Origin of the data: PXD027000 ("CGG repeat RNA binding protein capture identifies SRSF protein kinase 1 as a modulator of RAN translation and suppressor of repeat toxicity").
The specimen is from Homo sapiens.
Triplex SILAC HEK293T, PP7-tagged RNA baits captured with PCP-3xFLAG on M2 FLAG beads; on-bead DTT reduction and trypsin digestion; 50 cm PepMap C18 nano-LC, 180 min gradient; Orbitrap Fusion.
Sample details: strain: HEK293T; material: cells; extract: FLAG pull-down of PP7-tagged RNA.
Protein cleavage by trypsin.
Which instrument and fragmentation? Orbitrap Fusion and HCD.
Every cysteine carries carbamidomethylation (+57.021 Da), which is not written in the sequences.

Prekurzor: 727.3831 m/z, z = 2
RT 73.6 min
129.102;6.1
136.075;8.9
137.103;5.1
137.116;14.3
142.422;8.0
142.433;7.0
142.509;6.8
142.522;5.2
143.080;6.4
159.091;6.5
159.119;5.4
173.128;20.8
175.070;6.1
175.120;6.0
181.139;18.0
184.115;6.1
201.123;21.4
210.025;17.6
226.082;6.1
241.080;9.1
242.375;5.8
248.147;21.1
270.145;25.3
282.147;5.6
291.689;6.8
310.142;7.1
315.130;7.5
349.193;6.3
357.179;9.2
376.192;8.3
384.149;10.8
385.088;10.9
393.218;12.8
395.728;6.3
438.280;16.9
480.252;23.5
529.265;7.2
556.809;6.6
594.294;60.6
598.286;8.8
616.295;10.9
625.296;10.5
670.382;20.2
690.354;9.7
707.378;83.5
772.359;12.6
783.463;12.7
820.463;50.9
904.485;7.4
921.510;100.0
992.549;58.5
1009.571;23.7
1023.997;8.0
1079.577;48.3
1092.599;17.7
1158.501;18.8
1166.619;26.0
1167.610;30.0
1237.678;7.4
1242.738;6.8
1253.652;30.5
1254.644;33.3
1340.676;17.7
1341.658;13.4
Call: LSSSSATLLNSPDR[Label:13C(6)] 0.99
Modifications: a heavy SILAC label on R14; Formula: C53[13C]6H102N18O24; Bonds covered: 12 of 13; From protein: Ensconsin (MAP7, Q14244); Position in protein: 199-212; Protein's organism: Homo sapiens; Order not fixed by the main ion series: P12-D13
Assignments:
| m/z | ion |
|---|---|
| 173.13 | a2 |
| 175.07 | internal SS |
| 181.14 | y1 |
| 201.12 | b2 |
| 270.15 | b3-H2O |
| 357.18 | b4-H2O |
| 376.19 | y3-NH3 |
| 393.22 | y3 |
| 480.25 | y4 |
| 594.29 | y5 |
| 616.30 | b7-H2O |
| 690.35 | y6-NH3 |
| 707.38 | y6 |
| 820.46 | y7 |
| 904.49 | y8-NH3 |
| 921.51 | y8 |
| 992.55 | y9 |
| 1079.58 | y10 |
| 1166.62 | y11 |
| 1253.65 | y12 |
| 1254.64 | y12 isotope |
| 1340.68 | y13 |